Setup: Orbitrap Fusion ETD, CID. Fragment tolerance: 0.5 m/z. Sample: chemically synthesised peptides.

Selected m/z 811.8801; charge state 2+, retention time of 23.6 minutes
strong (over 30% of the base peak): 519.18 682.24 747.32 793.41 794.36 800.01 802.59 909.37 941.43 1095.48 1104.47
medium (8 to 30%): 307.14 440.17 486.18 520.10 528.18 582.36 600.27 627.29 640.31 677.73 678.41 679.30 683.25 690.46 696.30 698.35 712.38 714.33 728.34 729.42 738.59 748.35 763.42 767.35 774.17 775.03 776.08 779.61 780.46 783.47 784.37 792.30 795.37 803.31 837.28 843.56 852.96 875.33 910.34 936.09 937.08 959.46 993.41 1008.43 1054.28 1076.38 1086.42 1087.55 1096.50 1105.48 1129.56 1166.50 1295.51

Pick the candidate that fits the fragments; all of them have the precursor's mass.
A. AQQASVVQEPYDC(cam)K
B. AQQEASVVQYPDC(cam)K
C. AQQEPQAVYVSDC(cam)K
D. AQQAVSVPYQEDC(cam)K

B, sequence AQQEASVVQYPDC(cam)K.

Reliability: 0.99
Peak identities:
- 307.14: y2
- 440.17: b4-NH3
- 519.18: y4
- 520.10: y4 iso1
- 528.18: b5
- 682.24: y5
- 683.25: y5 iso1
- 696.30: b7-H2O
- 712.38: y12++
- 714.33: b7
- 792.30: y6-H2O
- 802.59: precursor-H2O++
- 909.37: y7
- 910.34: y7 iso1
- 941.43: b9
- 1008.43: y8
- 1086.42: b10-H2O
- 1087.55: b10-H2O iso1
- 1095.48: y9
- 1096.50: y9 iso1
- 1104.47: b10
- 1105.48: b10 iso1
- 1166.50: y10
- 1295.51: y11